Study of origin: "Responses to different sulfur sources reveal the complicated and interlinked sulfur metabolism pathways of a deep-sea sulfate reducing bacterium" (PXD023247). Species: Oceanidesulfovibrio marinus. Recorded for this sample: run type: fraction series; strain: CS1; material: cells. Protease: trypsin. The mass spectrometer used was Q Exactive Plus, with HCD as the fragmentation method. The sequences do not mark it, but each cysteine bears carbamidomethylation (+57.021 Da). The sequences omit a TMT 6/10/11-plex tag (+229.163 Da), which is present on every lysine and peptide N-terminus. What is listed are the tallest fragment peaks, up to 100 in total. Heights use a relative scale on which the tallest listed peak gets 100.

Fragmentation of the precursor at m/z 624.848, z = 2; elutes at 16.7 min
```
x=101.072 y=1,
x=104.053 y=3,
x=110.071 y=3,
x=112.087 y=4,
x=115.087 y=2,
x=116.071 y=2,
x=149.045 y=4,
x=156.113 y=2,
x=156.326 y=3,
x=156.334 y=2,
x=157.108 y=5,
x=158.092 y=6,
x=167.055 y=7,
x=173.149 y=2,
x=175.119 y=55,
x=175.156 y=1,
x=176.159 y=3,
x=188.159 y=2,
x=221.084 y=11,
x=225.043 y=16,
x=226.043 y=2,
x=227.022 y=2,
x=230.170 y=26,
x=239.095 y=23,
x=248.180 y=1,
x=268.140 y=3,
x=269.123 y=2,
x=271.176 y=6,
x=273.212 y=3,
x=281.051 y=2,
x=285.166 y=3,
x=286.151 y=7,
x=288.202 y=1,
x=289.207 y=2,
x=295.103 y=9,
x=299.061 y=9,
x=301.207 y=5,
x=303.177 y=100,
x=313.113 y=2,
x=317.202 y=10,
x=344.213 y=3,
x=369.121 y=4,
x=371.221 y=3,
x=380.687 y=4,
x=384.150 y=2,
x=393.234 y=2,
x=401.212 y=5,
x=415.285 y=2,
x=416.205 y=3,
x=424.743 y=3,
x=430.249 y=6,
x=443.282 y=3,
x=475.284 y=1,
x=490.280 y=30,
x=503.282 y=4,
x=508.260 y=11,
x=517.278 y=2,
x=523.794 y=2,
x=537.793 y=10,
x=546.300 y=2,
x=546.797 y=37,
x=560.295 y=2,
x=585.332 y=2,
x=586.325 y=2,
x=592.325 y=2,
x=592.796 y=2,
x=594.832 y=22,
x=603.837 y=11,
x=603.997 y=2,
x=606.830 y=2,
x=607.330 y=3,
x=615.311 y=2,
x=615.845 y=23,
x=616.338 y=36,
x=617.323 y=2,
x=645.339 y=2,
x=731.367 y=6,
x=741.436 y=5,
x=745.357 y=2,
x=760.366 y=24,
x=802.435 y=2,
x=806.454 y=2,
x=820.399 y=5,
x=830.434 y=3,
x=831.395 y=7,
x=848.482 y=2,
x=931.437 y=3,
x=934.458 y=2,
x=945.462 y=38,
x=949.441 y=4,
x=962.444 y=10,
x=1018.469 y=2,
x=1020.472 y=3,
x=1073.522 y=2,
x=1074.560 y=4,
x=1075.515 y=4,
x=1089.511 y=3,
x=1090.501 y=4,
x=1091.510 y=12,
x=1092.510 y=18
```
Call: YDALRPER
Estimated probability: 0.80
Marked peaks: 112.087 -> immonium R-NH3; 157.108 -> y1-H2O+; 158.092 -> y1-NH3+; 175.119 -> y1+; 230.170 -> tag ion; 286.151 -> y2-H2O+; 371.221 -> y6++; 393.234 -> b1+; 401.212 -> y3+; 424.743 -> b5++; 508.260 -> b2+; 537.793 -> b7++; 615.845 -> parent-H2O++; 616.338 -> parent-NH3++; 741.436 -> y6+; 848.482 -> b5+